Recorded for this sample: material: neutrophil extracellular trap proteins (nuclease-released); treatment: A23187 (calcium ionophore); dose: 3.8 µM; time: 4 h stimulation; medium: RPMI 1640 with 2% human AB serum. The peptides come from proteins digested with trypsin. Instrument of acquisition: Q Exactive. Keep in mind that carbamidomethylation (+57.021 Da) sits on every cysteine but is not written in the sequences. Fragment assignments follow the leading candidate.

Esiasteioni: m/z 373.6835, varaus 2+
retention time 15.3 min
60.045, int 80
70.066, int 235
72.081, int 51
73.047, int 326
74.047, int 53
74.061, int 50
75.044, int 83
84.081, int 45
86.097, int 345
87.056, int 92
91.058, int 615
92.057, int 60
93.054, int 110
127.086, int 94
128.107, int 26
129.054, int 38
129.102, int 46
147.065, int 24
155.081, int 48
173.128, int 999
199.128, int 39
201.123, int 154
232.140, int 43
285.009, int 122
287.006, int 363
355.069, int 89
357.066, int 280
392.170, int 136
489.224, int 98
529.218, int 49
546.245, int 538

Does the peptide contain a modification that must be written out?
None.

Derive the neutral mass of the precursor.
Result 745.352 Da; calc: (m/z − 1.00728) × 2.

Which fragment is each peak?
m/z 232.140: y(2)+ +GR
m/z 392.170: y(3)+ +C
m/z 489.224: y(4)+ +P
m/z 546.245: y(5)+ +G
m/z 201.123: b(2)+ +SL
m/z 529.218: y(5)-NH3+
m/z 60.045: a(1)+
m/z 173.128: a(2)+
m/z 127.086: GP-CO internal
m/z 155.081: GP internal
m/z 70.066: imm. P
m/z 86.097: imm. L/I

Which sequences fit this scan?
SLGPCGR
Assignment confidence: 98%

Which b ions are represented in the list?
b2.

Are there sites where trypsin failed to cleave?
No.

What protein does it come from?
Azurocidin (AZU1, P20160), residues 218 to 224.

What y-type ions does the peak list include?
y2, y3, y4 and y5.